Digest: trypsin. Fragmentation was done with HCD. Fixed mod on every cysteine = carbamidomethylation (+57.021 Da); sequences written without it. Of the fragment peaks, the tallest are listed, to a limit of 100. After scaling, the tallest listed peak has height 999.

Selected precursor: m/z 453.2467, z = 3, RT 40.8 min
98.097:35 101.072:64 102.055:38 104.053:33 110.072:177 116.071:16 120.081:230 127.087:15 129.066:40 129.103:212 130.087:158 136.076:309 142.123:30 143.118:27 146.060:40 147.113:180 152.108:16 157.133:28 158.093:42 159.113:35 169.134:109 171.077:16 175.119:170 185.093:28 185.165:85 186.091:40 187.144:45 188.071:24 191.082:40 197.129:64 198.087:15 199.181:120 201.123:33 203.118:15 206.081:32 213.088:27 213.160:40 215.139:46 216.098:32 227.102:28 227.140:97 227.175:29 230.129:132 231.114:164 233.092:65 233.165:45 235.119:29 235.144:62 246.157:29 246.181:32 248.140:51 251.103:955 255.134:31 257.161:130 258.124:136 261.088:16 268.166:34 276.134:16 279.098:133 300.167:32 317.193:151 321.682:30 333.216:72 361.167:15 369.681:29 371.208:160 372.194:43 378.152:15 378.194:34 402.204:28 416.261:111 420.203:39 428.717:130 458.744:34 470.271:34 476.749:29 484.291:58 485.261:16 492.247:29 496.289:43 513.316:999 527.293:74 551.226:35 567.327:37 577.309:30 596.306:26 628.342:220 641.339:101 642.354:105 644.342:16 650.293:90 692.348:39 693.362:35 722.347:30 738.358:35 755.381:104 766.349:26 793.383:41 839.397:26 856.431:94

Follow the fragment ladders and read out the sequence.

With a charge of 3+, the precursor at m/z 453.2467 amounts to 1356.718 Da as a neutral molecule.

We read the y series from the C-terminus, starting from water plus a proton (19.018):
y1 147.113: +128.095 = K
y2 246.181: +99.068 = V
y3 333.216: +87.035 = S
y4 470.271: +137.055 = H
y5 527.293: +57.022 = G
y6 641.339: +114.046 = N
y7 755.381: +114.042 = N
y8 856.431: +101.050 = T
Step from the final y ion to the whole peptide (MH+): 501.29 = a gap (residues unknown)

These singly charged ions give only part of the sequence: [501.29 Da]TNNGHSVK.

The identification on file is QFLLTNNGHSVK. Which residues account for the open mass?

501.29 = QFLL (calculated 501.295)
Its calculated mass is 1356.715 Da, and the precursor gives 1356.718.

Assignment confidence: 99%
Ion assignments:
101.072  a1
110.072  immonium H
120.081  immonium F
129.103  y1-H2O
130.087  y1-NH3
147.113  y1
246.181  y2
248.140  a2
258.124  b2-H2O
276.134  b2
333.216  y3
369.681  y7-NH3++
371.208  b3-H2O
372.194  b3-NH3
378.194  y7++
420.203  y8-NH3++
428.717  y8++
470.271  y4
476.749  y9-NH3++
484.291  b4-H2O
485.261  y9++
527.293  y5
641.339  y6
738.358  y7-NH3
755.381  y7
839.397  y8-NH3
856.431  y8